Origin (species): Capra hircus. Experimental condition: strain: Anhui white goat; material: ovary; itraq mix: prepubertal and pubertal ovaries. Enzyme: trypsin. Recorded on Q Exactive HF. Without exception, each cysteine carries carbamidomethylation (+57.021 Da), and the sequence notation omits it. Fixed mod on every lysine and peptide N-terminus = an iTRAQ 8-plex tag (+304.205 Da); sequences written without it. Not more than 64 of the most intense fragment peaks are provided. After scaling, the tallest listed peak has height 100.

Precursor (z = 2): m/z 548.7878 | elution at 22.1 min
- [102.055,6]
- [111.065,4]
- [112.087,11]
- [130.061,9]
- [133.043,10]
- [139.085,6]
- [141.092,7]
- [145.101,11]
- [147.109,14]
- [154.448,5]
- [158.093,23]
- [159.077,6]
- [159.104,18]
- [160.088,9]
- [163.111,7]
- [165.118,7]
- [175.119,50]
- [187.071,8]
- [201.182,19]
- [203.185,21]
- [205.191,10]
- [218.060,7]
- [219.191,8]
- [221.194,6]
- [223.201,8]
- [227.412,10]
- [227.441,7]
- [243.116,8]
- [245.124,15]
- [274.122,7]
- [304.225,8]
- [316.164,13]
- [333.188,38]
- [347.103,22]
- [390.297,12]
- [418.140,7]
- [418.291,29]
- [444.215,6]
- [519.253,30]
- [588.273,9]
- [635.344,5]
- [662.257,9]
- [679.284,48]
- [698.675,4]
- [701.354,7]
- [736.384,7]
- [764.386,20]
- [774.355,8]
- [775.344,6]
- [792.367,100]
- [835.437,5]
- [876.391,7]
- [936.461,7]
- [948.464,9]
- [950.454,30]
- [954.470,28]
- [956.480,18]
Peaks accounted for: {"175.119": "y1", "333.188": "y3", "519.253": "y5", "679.284": "y6", "418.291": "b1", "635.344": "b3", "764.386": "b4", "835.437": "b5", "158.093": "y1-NH3", "245.124": "y2-NH3", "316.164": "y3-NH3", "444.215": "y4-H2O", "662.257": "y6-NH3", "390.297": "a1", "347.103": "CGE internal", "418.140": "CGEA internal", "102.055": "E immonium", "112.087": "R-NH3 immonium", "133.043": "C(cam) immonium"}
Best match: LCGEASR [near certain]
Mods: only the fixed ones | Molecular formula: C37[13C]7H77N14[15N]O15S | Calculated monoisotopic mass: 1095.5649 Da | Mass error: -3.6 ppm | Intensity explained: 43% | Bond coverage: 6 of 6 | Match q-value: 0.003